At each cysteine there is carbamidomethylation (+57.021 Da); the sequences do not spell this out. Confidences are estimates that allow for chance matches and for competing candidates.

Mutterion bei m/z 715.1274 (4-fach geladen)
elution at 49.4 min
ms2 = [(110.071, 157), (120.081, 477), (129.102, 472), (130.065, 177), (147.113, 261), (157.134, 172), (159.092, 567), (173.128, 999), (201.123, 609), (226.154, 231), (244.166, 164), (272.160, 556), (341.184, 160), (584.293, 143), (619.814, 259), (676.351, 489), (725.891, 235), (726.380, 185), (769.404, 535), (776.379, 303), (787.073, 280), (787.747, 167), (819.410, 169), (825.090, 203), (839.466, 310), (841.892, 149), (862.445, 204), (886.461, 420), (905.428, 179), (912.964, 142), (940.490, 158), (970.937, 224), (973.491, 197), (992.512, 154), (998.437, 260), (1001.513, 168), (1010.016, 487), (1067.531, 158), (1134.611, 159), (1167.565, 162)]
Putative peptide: SLAINPKDPPTWSVLAGHSHTVSDSIK
Confidence: 0.99
Also possible: none
Modifications: none | Theoretical neutral mass: 2856.4770 Da | Precursor error: +1.2 ppm | Intensity explained: 76% | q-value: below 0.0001 | Measured neutral mass: 2856.480 Da | Order not shown by the fragments: S1-L2, P6-K7, G17-H18, H20-I26
What each peak is: y1 +K (147.113) | y8 (886.461) | y9 +S (973.491) | y11 +GH (1167.565) | y11^2+ (584.293) | y12^2+ +A (619.814) | y13^2+ +L (676.351) | y14^2+ +V (725.891) | y15^2+ +S (769.404) | y16^2+ +W (862.445) | y17^2+ +T (912.964) | y19^2+ +PP (1010.016) | y20^2+ +D (1067.531) | y22^3+ +PK (787.073) | y23^3+ +N (825.090) | b2 +SL (201.123) | b3 +A (272.160) | b8 (839.466) | b11 +PPT (1134.611) | y1-H2O (129.102) | y19-NH3^2+ (1001.513) | a2 (173.128) | a3 (244.166) | internal PK (226.154) | internal PKD (341.184) | Imm-H (110.071) | Imm-W (159.092)

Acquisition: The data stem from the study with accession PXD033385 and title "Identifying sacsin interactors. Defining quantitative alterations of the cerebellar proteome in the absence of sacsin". Species listed for the study: Homo sapiens and Mus musculus. The sample: strain: C57BL/6; material: cerebellum; genotype: Sacs knockout; extract: whole tissue lysate (8 M urea); method: Orbitrap Exploris 480. The peptides come from proteins digested with trypsin. Fragmentation | HCD.